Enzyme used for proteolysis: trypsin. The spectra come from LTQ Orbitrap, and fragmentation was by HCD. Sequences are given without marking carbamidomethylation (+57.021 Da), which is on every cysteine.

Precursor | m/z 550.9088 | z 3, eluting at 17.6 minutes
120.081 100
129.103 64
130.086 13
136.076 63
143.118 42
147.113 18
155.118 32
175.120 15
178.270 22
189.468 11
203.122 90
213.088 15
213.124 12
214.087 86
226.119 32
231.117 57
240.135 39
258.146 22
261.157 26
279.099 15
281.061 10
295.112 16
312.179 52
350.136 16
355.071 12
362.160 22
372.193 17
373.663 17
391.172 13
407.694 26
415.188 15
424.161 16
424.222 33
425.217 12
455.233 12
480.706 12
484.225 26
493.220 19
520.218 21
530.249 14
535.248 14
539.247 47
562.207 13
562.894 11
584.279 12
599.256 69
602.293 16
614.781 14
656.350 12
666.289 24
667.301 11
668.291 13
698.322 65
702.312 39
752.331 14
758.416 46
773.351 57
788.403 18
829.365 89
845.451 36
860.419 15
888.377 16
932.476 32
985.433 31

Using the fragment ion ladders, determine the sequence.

The 3+ precursor ion, m/z 550.9088, has neutral mass 1649.705 Da.

Take water plus a proton (19.018) as the start and read the y series from the C-terminus:
y1 147.113: +128.095 = K
y2 261.157: +114.044 = N
y3 424.222: +163.065 = Y
y4 539.247: +115.025 = D
y5 702.312: +163.065 = Y
y6 773.351: +71.039 = A
y7 888.377: +115.026 = D
y8 985.433: +97.056 = P
Between the last y ion and the whole peptide (MH+): 665.28 = a gap (residues unknown)

Start at 1.007 (a proton) and follow the b series from the N-terminus:
b2 295.112: +294.105 = a gap that may be F + M(+15.99), or M + Y (this step gives no order)
b3 424.161: +129.049 = E
b5 666.289: +242.128 = a gap that may be E + L/I, or K + N (this step gives no order)

These steps get as far as [294.105 Da]E[242.128 Da]PDAYDYNK, leaving the gaps open.

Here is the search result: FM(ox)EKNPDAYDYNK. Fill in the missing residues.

Gap 294.105 -> FM(ox) (294.104)
Gap 242.128 -> KN (242.138)
The peptide's calculated mass is 1649.703 Da.

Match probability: 0.99
What each peak is:
120.081 → F immonium
129.103 → y1-H2O
130.086 → y1-NH3
136.076 → Y immonium
147.113 → y1
231.117 → b2-CH4SO
261.157 → y2
295.112 → b2
350.136 → internal DAY
373.663 → b6-NH3(2+)
424.161 → b3
424.222 → y3
493.220 → y8(2+)
539.247 → y4
602.293 → b5-CH4SO
666.289 → b5
702.312 → y5
752.331 → y12(2+)
773.351 → y6
888.377 → y7
985.433 → y8